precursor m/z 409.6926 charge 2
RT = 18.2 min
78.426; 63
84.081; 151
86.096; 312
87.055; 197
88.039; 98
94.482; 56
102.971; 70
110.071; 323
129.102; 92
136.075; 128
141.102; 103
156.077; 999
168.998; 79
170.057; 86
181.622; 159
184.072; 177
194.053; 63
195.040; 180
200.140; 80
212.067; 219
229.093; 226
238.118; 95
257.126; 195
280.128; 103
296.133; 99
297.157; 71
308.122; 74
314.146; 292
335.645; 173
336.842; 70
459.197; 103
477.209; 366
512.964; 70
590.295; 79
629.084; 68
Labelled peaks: 156.077 y1 +H; 257.126 y2 +T; 314.146 y3 +G; 477.209 y4 +Y; 590.295 y5 +I; 229.093 b2 +NN; 296.133 y3-18; 459.197 y4-18; 212.067 b2-17; 87.055 a1; 86.096 imm L/I; 110.071 imm H; 136.075 imm Y
Match: NNIYGTH
Est. probability: 99%
Mods: none; Elemental formula: C35H51N11O12; Monoisotopic mass: 817.3719 Da; Error: -1.5 ppm; Observed mass: 817.371 Da; Peptide ends: one end was not made by the enzyme

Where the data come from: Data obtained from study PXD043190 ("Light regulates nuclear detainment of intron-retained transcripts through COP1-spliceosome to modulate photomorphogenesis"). Organism: Arabidopsis thaliana. The digestion used trypsin. Which instrument and fragmentation? Orbitrap Fusion and HCD.